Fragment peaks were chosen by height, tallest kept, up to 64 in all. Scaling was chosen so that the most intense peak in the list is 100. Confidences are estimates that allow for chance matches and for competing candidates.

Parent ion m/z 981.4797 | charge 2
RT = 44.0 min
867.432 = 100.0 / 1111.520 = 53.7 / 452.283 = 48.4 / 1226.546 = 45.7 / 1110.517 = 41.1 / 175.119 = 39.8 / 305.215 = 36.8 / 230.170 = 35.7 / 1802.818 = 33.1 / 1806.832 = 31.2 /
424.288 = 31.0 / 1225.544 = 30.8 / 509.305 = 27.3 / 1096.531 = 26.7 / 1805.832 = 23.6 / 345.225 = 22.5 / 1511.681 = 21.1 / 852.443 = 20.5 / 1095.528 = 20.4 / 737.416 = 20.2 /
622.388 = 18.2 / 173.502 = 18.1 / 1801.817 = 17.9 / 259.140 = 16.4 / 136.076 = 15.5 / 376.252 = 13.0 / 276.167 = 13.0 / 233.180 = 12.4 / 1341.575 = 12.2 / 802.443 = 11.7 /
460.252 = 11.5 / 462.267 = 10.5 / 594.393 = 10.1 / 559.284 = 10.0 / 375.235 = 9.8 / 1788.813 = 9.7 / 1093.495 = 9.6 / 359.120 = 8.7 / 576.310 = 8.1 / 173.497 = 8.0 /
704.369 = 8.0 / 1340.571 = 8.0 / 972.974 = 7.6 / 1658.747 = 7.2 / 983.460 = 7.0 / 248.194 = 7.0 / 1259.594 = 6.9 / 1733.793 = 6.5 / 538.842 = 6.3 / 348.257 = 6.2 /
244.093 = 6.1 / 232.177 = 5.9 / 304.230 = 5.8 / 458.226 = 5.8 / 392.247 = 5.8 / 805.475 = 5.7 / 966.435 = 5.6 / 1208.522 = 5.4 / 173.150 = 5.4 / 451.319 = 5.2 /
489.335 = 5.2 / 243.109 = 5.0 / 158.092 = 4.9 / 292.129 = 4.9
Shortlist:
1. [TMTpro]-FGIDDQDYQNSVTR, probability 0.99
PTMs: a TMTpro tag on the N-terminus; Calculated mass: 1960.9451 Da; Share of listed intensity explained: 67%; Bonds covered: 12 of 13; From protein: Phosphatidylinositol 5-phosphate 4-kinase type-2 beta (Pip4k2b, O88377); Stretches of unproven order: Q6-D7
Peak labels: 136.076 = immonium Y | 158.092 = y1-NH3+ | 175.119 = y1+ | 243.109 = internal-QN | 244.093 = internal-DQ | 259.140 = y2-NH3+ | 276.167 = y2+ | 292.129 = internal-YQ | 305.215 = intact tag | 359.120 = internal-DDQ | 375.235 = y3+ | 424.288 = a1+ | 452.283 = b1+ | 462.267 = y4+ | 509.305 = b2+ | 559.284 = y5-NH3+ | 576.310 = y5+ | 594.393 = a3+ | 622.388 = b3+ | 704.369 = y6+ | 737.416 = b4+ | 852.443 = b5+ | 867.432 = y7+ | 972.974 = precursor-NH3++ | 1093.495 = y9-NH3+ | 1095.528 = b7+ | 1096.531 = b7+ 13C | 1110.517 = y9+ | 1111.520 = y9+ 13C | 1208.522 = y10-NH3+ | 1225.544 = y10+ | 1226.546 = y10+ 13C | 1340.571 = y11+ | 1341.575 = y11+ 13C

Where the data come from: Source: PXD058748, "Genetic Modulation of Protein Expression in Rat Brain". The analysed material came from Rattus norvegicus. The protease here was trypsin. Instrument and fragmentation method: Orbitrap Fusion, HCD.